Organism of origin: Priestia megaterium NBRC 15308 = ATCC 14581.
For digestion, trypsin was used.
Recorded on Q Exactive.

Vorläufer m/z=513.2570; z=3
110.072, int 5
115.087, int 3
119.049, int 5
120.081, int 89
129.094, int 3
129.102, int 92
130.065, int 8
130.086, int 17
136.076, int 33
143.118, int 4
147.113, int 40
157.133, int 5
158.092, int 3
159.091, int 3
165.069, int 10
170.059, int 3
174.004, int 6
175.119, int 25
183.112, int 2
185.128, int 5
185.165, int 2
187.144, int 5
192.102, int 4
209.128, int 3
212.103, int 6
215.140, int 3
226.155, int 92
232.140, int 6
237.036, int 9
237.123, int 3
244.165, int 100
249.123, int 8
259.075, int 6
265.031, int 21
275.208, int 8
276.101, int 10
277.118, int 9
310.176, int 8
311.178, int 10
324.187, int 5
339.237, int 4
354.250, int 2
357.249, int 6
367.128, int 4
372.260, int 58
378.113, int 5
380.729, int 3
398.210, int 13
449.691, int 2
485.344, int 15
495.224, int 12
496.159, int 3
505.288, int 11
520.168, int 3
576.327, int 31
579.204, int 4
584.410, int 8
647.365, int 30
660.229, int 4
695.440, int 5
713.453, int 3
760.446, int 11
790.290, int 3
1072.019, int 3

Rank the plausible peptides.
M(+15.99)QEDGTFEVLPKK 99%

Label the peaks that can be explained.
129.102 (y1-H2O), 120.081 (F immonium), 372.260 (y3), 147.113 (y1), 130.086 (y1-NH3), 485.344 (y4), 276.101 (b2), 584.410 (y5), 275.208 (y2), 212.103 (b2-CH4SO), 259.075 (b2-NH3), 695.440 (y6-H2O), 660.229 (b6-H2O), 339.237 (internal LPK), 713.453 (y6), 520.168 (b4), 354.250 (y3-H2O)

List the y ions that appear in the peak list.
y1, y2, y3, y4, y5 and y6.

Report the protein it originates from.
Small ribosomal subunit protein uS2 (rpsB, A0A0B6ARJ5), residues 120 to 132.